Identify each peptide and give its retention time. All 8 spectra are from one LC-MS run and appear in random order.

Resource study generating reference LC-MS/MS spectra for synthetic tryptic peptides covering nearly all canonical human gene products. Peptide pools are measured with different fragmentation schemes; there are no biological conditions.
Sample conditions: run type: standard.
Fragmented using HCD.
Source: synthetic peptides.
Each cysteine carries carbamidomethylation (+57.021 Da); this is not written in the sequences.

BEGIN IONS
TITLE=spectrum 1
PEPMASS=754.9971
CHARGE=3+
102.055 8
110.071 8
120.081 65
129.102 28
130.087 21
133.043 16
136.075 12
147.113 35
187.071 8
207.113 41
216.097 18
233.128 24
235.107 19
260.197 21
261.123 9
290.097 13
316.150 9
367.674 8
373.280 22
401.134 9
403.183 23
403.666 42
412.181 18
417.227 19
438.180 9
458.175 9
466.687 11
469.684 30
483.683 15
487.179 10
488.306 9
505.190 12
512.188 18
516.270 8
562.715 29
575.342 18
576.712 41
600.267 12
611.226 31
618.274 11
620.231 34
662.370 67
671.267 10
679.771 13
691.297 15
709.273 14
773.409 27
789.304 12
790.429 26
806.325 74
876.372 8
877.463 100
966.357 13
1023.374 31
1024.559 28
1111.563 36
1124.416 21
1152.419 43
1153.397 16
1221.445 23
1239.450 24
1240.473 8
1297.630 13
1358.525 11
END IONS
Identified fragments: imm E = 102.055, imm F = 120.081, y1-H2O = 129.102, y1-NH3 = 130.087, imm C(cam) = 133.043, imm Y = 136.075, y1 = 147.113, int GE = 187.071, int SF-CO = 207.113, int SQ = 216.097, a2 = 233.128, int SF = 235.107, y2 = 260.197, b2 = 261.123, int SSD = 290.097, int SDL = 316.150, y3 = 373.280, int SSDL = 403.183, b6^2 = 403.666, b3 = 417.227, b7^2 = 483.683, y4 = 488.306, b8^2 = 512.188, y5 = 575.342, b9^2 = 576.712, b10-H2O^2 = 611.226, b10^2 = 620.231, y6 = 662.370, b5 = 691.297, y7-NH3 = 773.409, b6-NH3 = 789.304, y7 = 790.429, b6 = 806.325, y8 = 877.463, b7 = 966.357, b8 = 1023.374, y10 = 1111.563, b9 = 1152.419, b10-H2O = 1221.445, b10 = 1239.450, y12 = 1297.630
Match: PYRCNDCGESFSQSSDLIK
Assignment confidence: 0.99
Close rivals: none in contention
RT: 30.1 min

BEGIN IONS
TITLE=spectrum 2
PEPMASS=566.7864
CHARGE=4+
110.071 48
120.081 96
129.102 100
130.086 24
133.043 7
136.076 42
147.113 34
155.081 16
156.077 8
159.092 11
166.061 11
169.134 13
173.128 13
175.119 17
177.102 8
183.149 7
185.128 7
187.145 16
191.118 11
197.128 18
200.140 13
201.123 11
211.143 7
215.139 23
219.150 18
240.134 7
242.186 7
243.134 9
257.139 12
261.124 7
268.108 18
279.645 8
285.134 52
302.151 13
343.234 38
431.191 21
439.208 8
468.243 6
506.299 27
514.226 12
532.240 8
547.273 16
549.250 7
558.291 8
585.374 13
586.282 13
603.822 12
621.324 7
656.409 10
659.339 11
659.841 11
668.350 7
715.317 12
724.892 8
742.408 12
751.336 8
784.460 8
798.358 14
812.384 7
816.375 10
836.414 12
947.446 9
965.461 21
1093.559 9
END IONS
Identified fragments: imm H = 110.071, imm F = 120.081, y1-H2O = 129.102, y1-NH3 = 130.086, imm Y = 136.076, y1 = 147.113, int PG = 155.081, int PV-CO = 169.134, int TL-CO = 187.145, int PV = 197.128, int TL = 215.139, int LK = 242.186, int LE = 243.134, a2 = 257.139, int YP = 261.124, b2 = 285.134, int PGF = 302.151, y3 = 343.234, int PGFE = 431.191, b4 = 439.208, y4 = 506.299, int PGFET = 532.240, y9^2 = 547.273, b5 = 586.282, y10^2 = 603.822, y5 = 621.324, y11-H2O^2 = 659.339, y11-NH3^2 = 659.841, y11^2 = 668.350, b6 = 715.317, y12^2 = 724.892, b7-H2O = 798.358, b7 = 816.375, y7 = 836.414, y8-H2O = 947.446, y8 = 965.461, y9 = 1093.559
Match: FHPGFETLELKENTDYPVK
Assignment confidence: 0.99
Close rivals: none in contention
RT: 37.2 min

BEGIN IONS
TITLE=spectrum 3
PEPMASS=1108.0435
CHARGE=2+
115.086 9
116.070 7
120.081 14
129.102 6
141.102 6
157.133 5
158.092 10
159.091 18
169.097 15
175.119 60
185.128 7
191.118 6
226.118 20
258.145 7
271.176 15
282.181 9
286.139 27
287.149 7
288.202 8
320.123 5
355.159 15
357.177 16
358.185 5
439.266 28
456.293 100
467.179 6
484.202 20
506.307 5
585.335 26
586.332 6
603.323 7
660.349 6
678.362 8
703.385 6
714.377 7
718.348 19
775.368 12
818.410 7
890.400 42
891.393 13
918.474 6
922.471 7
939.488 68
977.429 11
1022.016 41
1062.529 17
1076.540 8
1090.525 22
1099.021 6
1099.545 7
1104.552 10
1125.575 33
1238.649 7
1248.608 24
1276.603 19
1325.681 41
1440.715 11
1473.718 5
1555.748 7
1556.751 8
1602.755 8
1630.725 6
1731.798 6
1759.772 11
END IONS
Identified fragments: imm F = 120.081, int PA-CO = 141.102, int LA-CO = 157.133, y1-NH3 = 158.092, imm W = 159.091, int PA = 169.097, y1 = 175.119, int LA = 185.128, int PQ = 226.118, a3 = 258.145, y2-NH3 = 271.176, int PAI = 282.181, b3 = 286.139, y2 = 288.202, int PQE = 355.159, b4 = 357.177, y4-NH3 = 439.266, y4 = 456.293, int PQEE = 484.202, y5 = 585.335, b6 = 660.349, y6 = 714.377, b7 = 775.368, b8 = 890.400, y8-NH3 = 922.471, y8 = 939.488, b9 = 977.429, y17^2 = 1022.016, b10 = 1090.525, precursor-H2O^2 = 1099.021, y9 = 1125.575, y10 = 1238.649, b11 = 1276.603, y11 = 1325.681, y12 = 1440.715, y13 = 1555.748, y13+i = 1556.751, a14 = 1602.755, b14 = 1630.725, a15 = 1731.798, b15 = 1759.772
Match: GDLAFRDDSIWPQEEPAIR
Assignment confidence: 0.99
Close rivals: none in contention
RT: 43.2 min

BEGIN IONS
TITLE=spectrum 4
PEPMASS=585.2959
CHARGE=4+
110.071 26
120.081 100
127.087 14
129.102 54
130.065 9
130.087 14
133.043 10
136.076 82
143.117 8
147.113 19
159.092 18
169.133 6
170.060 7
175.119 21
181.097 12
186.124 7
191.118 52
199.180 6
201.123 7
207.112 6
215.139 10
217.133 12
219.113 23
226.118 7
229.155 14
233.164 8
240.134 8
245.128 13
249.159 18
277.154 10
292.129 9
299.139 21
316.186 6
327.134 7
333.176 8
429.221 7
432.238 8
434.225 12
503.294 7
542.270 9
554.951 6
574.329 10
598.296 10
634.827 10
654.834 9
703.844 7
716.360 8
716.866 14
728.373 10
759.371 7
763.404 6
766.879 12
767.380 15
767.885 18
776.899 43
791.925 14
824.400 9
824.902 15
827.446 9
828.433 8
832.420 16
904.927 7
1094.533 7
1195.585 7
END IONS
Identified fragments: imm H = 110.071, imm F = 120.081, y1-H2O = 129.102, y1-NH3 = 130.087, imm Y = 136.076, y1 = 147.113, a2 = 191.118, int LT = 215.139, int PF-CO = 217.133, b2 = 219.113, int QP = 226.118, int PF = 245.128, int IY-CO = 249.159, int IY = 277.154, int YQ = 292.129, int YY-CO = 299.139, int YY = 327.134, y3 = 333.176, y4 = 434.225, y10^2 = 598.296, y11^2 = 654.834, y12^2 = 728.373, y13-H2O^2 = 767.885, y13^2 = 776.899, y7 = 828.433, y14-NH3^2 = 832.420, y9 = 1094.533, y10 = 1195.585
Match: AFIYYQPFLTHERTHTGEK
Assignment confidence: 0.99
Close rivals: none in contention
RT: 35.4 min

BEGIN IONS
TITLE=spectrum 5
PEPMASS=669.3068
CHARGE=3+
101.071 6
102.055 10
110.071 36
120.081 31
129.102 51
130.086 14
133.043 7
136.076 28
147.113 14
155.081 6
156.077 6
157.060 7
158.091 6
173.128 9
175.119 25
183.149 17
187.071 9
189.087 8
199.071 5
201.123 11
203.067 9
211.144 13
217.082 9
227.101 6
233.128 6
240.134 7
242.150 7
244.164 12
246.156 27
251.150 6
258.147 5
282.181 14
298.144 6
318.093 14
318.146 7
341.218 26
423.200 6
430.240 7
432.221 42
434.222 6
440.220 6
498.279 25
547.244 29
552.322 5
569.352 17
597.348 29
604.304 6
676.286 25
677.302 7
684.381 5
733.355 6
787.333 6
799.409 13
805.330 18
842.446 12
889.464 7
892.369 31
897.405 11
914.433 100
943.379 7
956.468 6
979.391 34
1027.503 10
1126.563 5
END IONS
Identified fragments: imm E = 102.055, y1-NH3 = 158.091, int LS-CO = 173.128, y1 = 175.119, int GE = 187.071, int SE-CO = 189.087, int SE-H2O = 199.071, int LS = 201.123, int SD = 203.067, int SE = 217.082, y2 = 246.156, int SDD = 318.093, y4 = 432.221, b5 = 498.279, y5 = 547.244, a6 = 569.352, b6 = 597.348, y6 = 676.286, b7 = 684.381, y7-H2O = 787.333, b8 = 799.409, y7 = 805.330, y8 = 892.369, b9-NH3 = 897.405, b9 = 914.433, y9 = 979.391, b10 = 1027.503
Match: RLGNGVSDDLSSEEDGEAR
Assignment confidence: 0.99
Close rivals: none in contention
RT: 25.7 min

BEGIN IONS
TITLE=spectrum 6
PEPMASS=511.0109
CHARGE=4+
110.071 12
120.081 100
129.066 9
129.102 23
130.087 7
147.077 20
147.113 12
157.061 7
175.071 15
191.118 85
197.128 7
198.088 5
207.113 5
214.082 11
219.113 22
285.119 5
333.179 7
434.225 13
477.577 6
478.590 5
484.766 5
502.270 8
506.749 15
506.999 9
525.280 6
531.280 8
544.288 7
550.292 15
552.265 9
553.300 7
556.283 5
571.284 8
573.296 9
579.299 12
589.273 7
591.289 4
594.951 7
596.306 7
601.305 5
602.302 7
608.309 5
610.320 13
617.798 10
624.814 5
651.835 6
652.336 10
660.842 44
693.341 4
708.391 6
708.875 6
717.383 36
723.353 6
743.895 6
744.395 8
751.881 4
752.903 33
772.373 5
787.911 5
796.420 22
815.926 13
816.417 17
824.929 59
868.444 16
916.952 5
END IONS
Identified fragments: imm H = 110.071, imm F = 120.081, y1-H2O = 129.102, y1-NH3 = 130.087, int SS-CO = 147.077, y1 = 147.113, int SS-H2O = 157.061, int SS = 175.071, a2 = 191.118, b2 = 219.113, y3 = 333.179, y4 = 434.225, y12^3 = 478.590, y8^2 = 484.766, y13^3 = 502.270, precursor-NH3^4 = 506.749, precursor-NH3^4+i = 506.999, y14^3 = 531.280, y9-H2O^2 = 544.288, y15^3 = 550.292, y9^2 = 553.300, y5 = 571.284, y16^3 = 579.299, y10-H2O^2 = 601.305, y17^3 = 608.309, y10^2 = 610.320, y11-H2O^2 = 651.835, y11^2 = 660.842, y12-NH3^2 = 708.875, y12^2 = 717.383, y13-H2O^2 = 743.895, y13-NH3^2 = 744.395, y13^2 = 752.903, y14-NH3^2 = 787.911, y14^2 = 796.420, y15-H2O^2 = 815.926, y15-NH3^2 = 816.417, y15^2 = 824.929, y16^2 = 868.444
Match: AFSSGSALTNHQRIHTGEK
Assignment confidence: 0.99
Close rivals: none in contention
RT: 18.9 min

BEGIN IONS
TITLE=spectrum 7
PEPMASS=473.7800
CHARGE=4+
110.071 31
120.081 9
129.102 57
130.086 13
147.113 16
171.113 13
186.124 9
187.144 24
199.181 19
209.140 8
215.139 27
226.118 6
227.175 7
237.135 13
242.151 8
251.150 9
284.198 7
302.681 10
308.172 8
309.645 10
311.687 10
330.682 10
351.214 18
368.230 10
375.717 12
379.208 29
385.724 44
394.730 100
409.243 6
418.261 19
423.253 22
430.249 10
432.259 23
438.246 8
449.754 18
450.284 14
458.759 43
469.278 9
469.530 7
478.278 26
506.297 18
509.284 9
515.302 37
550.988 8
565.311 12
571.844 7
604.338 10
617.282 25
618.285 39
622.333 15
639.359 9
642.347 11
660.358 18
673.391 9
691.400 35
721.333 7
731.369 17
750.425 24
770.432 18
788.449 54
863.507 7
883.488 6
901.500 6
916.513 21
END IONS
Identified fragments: imm H = 110.071, y1-H2O = 129.102, y1-NH3 = 130.086, y1 = 147.113, int GL = 171.113, int GK = 186.124, int LL-CO = 199.181, int HV-CO = 209.140, int GAP = 226.118, int LL = 227.175, int HV = 237.135, b3 = 242.151, int LH = 251.150, int LLG = 284.198, int GLH = 308.172, a4 = 351.214, b8^2 = 375.717, b4 = 379.208, y7^2 = 394.730, b9-H2O^2 = 423.253, y8^2 = 430.249, b9^2 = 432.259, y4 = 438.246, a5 = 450.284, y9^2 = 458.759, precursor-H2O^4 = 469.278, precursor-H2O^4+i = 469.530, b5 = 478.278, y10^2 = 515.302, y16^3 = 550.988, b6 = 565.311, y11^2 = 571.844, b7 = 622.333, int PPRPGH = 642.347, y6 = 691.400, b8 = 750.425, y7 = 788.449, b9 = 863.507, y9 = 916.513
Match: AGLHVSGKLLGAPPRPGHK
Assignment confidence: 0.99
Close rivals: none in contention
RT: 24.3 min

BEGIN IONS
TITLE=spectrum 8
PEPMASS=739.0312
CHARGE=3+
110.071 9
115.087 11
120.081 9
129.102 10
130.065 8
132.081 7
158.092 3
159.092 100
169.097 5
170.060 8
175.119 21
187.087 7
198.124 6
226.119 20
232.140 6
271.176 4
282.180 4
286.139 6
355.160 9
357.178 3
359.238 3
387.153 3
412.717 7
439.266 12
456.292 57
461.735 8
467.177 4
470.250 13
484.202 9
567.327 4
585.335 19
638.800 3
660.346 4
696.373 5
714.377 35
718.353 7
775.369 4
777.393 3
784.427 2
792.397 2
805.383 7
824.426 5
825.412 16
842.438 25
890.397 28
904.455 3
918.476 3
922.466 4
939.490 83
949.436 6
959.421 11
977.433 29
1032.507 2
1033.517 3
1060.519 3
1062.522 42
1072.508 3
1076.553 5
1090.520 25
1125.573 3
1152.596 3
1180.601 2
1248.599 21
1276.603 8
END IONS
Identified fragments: imm F = 120.081, y1-NH3 = 158.092, imm W = 159.092, int PA = 169.097, y1 = 175.119, int PQ-CO = 198.124, int PQ = 226.119, y2-NH3 = 271.176, int PAI = 282.180, b3 = 286.139, int PQE = 355.160, b4 = 357.178, y3 = 359.238, int QEE = 387.153, y7-H2O^2 = 412.717, y4-NH3 = 439.266, y4 = 456.292, y8-NH3^2 = 461.735, y8^2 = 470.250, int PQEE = 484.202, y5-H2O = 567.327, y5 = 585.335, b11^2 = 638.800, b6 = 660.346, y6-H2O = 696.373, y6 = 714.377, b7 = 775.369, y7-H2O = 824.426, y7-NH3 = 825.412, y7 = 842.438, b8 = 890.397, y8-NH3 = 922.466, y8 = 939.490, a9 = 949.436, b9-H2O = 959.421, b9 = 977.433, a10 = 1062.522, b10-H2O = 1072.508, b10 = 1090.520, y9 = 1125.573, a11 = 1248.599, b11 = 1276.603
Match: GDLAFRDDSIWPQEEPAIR
Assignment confidence: 0.99
Close rivals: none in contention
RT: 43.2 min